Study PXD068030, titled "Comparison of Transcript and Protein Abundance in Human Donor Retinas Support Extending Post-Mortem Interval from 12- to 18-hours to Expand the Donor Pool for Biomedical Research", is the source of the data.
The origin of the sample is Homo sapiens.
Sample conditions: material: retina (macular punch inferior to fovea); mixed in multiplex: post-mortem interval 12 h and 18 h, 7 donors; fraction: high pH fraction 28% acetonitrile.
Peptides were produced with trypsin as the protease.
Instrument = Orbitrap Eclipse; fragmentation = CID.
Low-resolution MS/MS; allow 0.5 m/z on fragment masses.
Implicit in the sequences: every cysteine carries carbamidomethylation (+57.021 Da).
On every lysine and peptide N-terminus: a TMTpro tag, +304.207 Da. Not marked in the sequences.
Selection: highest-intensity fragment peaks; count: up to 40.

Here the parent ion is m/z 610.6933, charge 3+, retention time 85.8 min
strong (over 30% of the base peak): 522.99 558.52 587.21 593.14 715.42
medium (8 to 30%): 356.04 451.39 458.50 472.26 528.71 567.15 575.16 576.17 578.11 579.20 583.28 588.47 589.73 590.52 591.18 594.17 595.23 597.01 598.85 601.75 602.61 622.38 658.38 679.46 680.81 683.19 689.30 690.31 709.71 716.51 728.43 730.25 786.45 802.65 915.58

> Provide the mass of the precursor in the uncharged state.
Evaluating 3 × (m/z − 1.00728) gives 1829.058 Da.

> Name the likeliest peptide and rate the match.
TVALLLEAGADPSLR
Probability: 99%
Other candidates: none in contention

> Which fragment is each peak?
y9^2+ or b6^2+ (458.50); y4 (472.26); b7^2+ (522.99); b8^2+ (558.52); y5 or b9^2+ (587.21); b10^2+ (622.38); y6 (658.38); y7 (715.42); y7 13C (716.51); b12^2+ (728.43); y8 (786.45); b5 (802.65); b6 (915.58)